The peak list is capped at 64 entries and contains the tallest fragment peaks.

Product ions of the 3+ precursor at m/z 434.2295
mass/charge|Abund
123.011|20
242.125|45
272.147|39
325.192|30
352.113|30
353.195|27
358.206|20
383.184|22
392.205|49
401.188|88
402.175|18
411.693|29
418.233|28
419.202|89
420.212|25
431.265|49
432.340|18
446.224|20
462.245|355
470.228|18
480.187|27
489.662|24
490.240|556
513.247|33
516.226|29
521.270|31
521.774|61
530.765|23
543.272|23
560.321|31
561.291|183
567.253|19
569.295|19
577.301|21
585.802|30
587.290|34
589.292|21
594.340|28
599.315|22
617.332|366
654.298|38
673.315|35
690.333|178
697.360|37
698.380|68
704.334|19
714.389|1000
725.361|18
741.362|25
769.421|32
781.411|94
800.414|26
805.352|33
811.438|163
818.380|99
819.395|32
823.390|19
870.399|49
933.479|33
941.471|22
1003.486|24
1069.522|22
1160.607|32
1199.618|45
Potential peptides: {"RDFAPPGQ[Deamidated]QKR": 0.98}
Modifications: deamidation on Q8
Molecular formula: C56H89N19O17
Calculated monoisotopic mass: 1299.6684 Da
Explained intensity: 61%
From protein: Voltage-gated monoatomic cation channel TMEM109 (TMEM109, Q9BVC6)
Order not fixed by the main ion series: R1-F3, Q9-R11
Peak annotations:
y6+ 714.39
b4+ 490.24
y5+ 617.33
a4+ 462.25
y7+ 811.44
b3+ 419.20
b3-H2O+ 401.19
b8+ 870.40
y3+ 431.27
y4-NH3++ 272.15
y6-NH3+ 697.36
b5+ 587.29
y4+ 560.32
b7+ 741.36
b3-NH3+ 402.18

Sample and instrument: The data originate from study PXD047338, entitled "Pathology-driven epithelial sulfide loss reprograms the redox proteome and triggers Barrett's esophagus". Sample: Homo sapiens. Recorded for this sample: material: esophageal biopsy. Digestion of the proteins employed trypsin. The spectra were recorded on timsTOF Pro 2.